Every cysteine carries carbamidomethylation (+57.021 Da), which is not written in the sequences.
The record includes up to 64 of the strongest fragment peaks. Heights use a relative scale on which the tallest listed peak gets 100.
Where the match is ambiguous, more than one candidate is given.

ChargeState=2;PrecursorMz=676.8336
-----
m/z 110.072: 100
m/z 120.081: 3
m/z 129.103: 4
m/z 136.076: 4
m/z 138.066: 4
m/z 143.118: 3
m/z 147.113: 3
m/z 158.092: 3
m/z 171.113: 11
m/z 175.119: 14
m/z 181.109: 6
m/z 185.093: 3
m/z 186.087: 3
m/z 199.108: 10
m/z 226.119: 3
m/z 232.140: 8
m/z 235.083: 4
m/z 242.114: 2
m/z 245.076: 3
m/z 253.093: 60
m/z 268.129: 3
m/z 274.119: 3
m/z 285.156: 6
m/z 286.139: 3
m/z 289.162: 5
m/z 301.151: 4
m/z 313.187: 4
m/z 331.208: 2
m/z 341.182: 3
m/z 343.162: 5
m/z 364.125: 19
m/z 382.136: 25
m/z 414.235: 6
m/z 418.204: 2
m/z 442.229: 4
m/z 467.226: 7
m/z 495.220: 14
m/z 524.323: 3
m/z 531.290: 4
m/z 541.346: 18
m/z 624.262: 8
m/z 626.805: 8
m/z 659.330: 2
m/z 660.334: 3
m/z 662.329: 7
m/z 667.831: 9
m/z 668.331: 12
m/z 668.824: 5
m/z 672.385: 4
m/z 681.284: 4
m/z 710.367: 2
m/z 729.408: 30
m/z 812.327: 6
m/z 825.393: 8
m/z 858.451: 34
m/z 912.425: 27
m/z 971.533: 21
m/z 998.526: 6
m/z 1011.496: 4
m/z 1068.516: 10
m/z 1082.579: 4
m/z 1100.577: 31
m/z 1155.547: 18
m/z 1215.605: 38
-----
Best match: HDEIEGMPLVGR [0.99]
PTMs: none
Error: -2.1 ppm
Explained intensity: 69%
Neutral mass: 1351.653 Da
Order taken from the database: P8-L9
Peak annotations: Imm-H 110.072, b2 253.093, y11 1215.605, y8 858.451, y10 1100.577, y7 729.408, b3 382.136, y9 971.533, b3-H2O 364.125, y5 541.346, b4 495.220, y1 175.119, p-H2O++ M+1 668.331, p-H2O++ 667.831, b5 624.262, y2 232.140, a4 467.226, b7 812.327, b2-H2O 235.083, b6 681.284, y6 672.385, y1-NH3 158.092, y5-NH3 524.323, internal-DE 245.076, y3 331.208
Probable co-eluting peptide: TPSGVSYMLENR/2 at m/z 677.33, with b2 199.108, b3 286.139, y2 289.162, b4 343.162, y3 418.204, b5 442.229, y4 531.290, y5 662.329, y6 825.393, y7 912.425, y8 1011.496, y9 1068.516, y10 1155.547

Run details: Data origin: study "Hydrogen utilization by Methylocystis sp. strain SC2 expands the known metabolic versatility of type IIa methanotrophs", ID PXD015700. Material from Methylocystis hydrogenophila was analysed. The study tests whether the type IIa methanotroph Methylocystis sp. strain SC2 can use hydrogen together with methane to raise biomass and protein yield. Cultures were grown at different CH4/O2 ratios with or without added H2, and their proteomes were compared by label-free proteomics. Recorded for this sample: strain: SC2; material: cells. Protease: trypsin. The spectra were recorded on Q Exactive.